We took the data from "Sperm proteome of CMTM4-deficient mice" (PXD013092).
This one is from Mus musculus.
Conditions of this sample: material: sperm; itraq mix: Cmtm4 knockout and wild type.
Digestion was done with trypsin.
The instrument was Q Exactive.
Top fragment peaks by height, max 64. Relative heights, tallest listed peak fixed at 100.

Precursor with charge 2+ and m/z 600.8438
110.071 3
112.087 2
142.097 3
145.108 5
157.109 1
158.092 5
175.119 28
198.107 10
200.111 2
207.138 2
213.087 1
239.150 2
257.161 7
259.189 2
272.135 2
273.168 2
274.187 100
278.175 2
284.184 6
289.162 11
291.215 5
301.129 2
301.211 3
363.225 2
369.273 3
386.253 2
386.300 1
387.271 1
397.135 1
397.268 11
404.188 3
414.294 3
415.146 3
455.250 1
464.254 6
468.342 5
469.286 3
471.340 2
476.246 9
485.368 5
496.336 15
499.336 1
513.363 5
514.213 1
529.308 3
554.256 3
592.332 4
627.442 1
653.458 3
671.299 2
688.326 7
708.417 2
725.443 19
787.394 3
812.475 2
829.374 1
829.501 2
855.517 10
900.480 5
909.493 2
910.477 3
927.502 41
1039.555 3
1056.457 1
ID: [iTRAQ4plex]-RLVPDSDVR
Est. probability: 99%
Also possible: none in contention
Mods: an iTRAQ 4-plex tag on the N-terminus
Molecular formula: C48[13C]3H89N16[15N]O16
Monoisotopic mass: 1199.6744 Da
Backbone bonds with an ion: 7 of 8
Protein match: Hexokinase-1 (Hk1, P17710)
Location: 489-497
Species: Mus musculus
Fragment annotation:
imm(R-NH3): 112.087
cleaved tag: 145.108
y1-H2O: 157.109
y1-NH3: 158.092
y1: 175.119
int PD: 213.087
y2-NH3: 257.161
y2: 274.187
b1: 301.211
b5++: 363.225
a2: 386.300
b2-NH3: 397.268
b2: 414.294
int PDSD: 415.146
b7-H2O++: 455.250
b7++: 464.254
y4: 476.246
a3: 485.368
b3-NH3: 496.336
b3: 513.363
int PDSDV: 514.213
prec-NH3++: 592.332
y6-NH3: 671.299
y6: 688.326
b5-NH3: 708.417
b5: 725.443
y7: 787.394
b6: 812.475
y8: 900.480
b7-H2O: 909.493
b7-NH3: 910.477
b7: 927.502